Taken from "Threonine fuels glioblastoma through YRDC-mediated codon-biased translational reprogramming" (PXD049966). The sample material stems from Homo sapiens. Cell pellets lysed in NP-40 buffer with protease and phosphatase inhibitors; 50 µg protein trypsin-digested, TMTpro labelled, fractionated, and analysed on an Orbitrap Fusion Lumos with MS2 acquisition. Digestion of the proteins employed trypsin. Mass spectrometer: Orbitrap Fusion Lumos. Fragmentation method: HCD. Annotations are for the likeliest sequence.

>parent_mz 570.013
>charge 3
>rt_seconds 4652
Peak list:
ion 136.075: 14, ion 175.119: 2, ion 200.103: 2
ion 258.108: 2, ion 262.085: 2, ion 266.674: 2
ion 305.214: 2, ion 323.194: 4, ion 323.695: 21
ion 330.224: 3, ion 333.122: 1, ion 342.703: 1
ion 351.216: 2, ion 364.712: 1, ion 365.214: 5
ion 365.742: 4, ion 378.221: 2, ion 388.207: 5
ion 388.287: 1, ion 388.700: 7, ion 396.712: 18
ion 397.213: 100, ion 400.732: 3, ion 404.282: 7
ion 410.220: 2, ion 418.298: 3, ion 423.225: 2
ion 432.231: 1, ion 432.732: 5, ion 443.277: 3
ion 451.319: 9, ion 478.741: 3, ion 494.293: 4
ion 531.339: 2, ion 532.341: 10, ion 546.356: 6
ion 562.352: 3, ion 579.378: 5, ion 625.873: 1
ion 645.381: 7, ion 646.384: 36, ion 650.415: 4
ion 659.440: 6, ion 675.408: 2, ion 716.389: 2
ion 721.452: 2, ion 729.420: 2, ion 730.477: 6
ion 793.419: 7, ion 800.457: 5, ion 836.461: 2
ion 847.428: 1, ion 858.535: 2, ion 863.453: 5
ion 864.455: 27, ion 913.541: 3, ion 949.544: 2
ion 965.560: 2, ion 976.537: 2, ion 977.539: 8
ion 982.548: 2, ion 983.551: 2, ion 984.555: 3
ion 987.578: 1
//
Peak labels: 451.319 y1+, 579.378 y2+, 650.415 y3+, 721.452 y4+, 418.298 b1+, 546.356 b2+, 659.440 b3+, 730.477 b4+, 858.535 b5+, 987.578 b6+, 562.352 y2-NH3+, 305.214 tag ion
Proposed peptides: {"[TMTpro]-LQLAQEAAQK[TMTpro]": 0.90}
Modified residues: a TMTpro tag on the N-terminus and a TMTpro tag on K10
Formula: C63[13C]14H132N16[15N]4O22
Calculated mass: 1707.0176 Da
Share of listed intensity explained: 12%
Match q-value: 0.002
Organism: Homo sapiens
Observed mass: 1707.017 Da
Stretches of unproven order: none